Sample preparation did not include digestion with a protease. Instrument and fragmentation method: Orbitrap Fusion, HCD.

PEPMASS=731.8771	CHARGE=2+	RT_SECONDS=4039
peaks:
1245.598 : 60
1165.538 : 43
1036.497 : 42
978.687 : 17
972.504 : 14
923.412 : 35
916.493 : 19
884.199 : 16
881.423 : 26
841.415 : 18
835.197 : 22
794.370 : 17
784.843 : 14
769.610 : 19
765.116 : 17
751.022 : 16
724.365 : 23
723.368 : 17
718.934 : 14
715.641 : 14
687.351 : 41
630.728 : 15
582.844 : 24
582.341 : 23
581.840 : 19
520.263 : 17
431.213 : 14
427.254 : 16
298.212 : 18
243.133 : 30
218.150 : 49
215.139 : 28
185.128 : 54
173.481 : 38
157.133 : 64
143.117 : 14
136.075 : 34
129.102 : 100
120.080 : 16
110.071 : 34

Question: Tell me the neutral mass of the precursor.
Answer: First m/z − 1.00728, then × 2: 1461.740 Da.

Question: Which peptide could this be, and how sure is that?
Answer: ALLELEM[Oxidation]NSDLKA (confidence 99%)

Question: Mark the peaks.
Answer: 218.15 -> y2 +KA | 794.37 -> y7 | 923.41 -> y8 +E | 1036.50 -> y9 +L | 1165.54 -> y10 +E | 185.13 -> b2 +AL | 298.21 -> b3 +L | 427.25 -> b4 +E | 1245.60 -> b11 | 687.35 -> b12(2+) +K | 972.50 -> y9-CH4SO | 157.13 -> a2 | 723.37 -> precursor-NH3(2+) | 215.14 -> internal LE-CO | 243.13 -> internal LE